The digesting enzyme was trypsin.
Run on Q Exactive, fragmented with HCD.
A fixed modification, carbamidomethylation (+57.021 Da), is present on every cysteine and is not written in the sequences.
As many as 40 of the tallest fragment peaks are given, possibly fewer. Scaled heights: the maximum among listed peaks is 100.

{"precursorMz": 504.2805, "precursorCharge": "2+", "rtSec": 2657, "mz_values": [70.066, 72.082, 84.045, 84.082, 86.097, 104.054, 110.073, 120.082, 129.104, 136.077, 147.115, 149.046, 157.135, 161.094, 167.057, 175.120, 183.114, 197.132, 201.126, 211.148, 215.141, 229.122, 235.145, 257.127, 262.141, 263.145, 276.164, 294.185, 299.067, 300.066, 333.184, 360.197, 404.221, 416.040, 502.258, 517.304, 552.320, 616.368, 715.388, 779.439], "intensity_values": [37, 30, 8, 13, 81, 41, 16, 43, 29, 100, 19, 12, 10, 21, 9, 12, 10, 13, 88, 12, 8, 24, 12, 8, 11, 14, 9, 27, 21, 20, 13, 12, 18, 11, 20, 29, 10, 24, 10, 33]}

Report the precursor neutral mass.
The expression (m/z − 1.00728) × 2 evaluates to 1006.546 Da.

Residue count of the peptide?
Its length is 9 residues.

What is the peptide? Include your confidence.
DLYVLAADK
Est. probability: 0.90
Close rivals: IDYVLQEK (confidence 0.05)
More than one sequence is compatible with the scan.

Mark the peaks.
72.082 imm V, 84.082 imm K-NH3, 86.097 imm L/I, 129.104 y1-H2O, 136.077 imm Y, 147.115 y1, 201.126 a2, 229.122 b2, 262.141 y2, 333.184 y3, 404.221 y4, 517.304 y5, 616.368 y6, 779.439 y7

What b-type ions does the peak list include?
b2.

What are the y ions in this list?
y1, y2, y3, y4, y5, y6 and y7.

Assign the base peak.
m/z 136.077 is due to imm Y, that is, the immonium ion of tyrosine.

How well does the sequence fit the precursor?
Error in ppm: +12.8 (calculated m/z 504.2740).